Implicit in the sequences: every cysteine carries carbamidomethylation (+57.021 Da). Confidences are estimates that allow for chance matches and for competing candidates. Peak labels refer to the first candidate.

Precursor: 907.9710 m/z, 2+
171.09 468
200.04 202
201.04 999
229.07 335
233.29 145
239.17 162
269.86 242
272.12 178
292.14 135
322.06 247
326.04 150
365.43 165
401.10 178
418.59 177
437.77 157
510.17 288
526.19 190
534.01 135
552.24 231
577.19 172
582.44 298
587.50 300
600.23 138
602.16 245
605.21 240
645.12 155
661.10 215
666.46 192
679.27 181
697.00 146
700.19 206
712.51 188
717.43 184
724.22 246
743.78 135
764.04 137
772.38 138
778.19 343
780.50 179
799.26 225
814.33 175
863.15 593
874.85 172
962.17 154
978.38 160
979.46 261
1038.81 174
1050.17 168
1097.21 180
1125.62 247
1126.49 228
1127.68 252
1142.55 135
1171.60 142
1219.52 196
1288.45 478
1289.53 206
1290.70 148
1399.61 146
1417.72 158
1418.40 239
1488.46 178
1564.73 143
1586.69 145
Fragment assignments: a2 = 201.04, b2 = 229.07, y2 = 322.06, b5-NH3 = 510.17, y4 = 552.24, y7 = 863.15, y8 = 978.38, y9 = 1125.62, y10 = 1288.45, y10+i = 1289.53, y11-NH3 = 1399.61, y13 = 1586.69
Leading candidate: DIVAQYFDVVLTEFR [99%]
Mods: none; Elemental formula: C85H127N19O25; Calculated mass: 1813.9251 Da; Mass error: +1.3 ppm; Backbone bonds with an ion: 7 of 14; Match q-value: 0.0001; Measured neutral mass: 1813.927 Da; Order not fixed by the main ion series: D1-I2, V3-Q5, V9-L11, T12-E13, F14-R15

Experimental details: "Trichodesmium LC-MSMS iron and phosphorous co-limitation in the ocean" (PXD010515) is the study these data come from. The material is from Trichodesmium erythraeum IMS101. Experimental condition: strain: IMS101. Enzymatic digestion was performed using trypsin. What were the spectra measured on? Orbitrap Fusion. Fragment masses are of low resolution, good to about 0.5 m/z.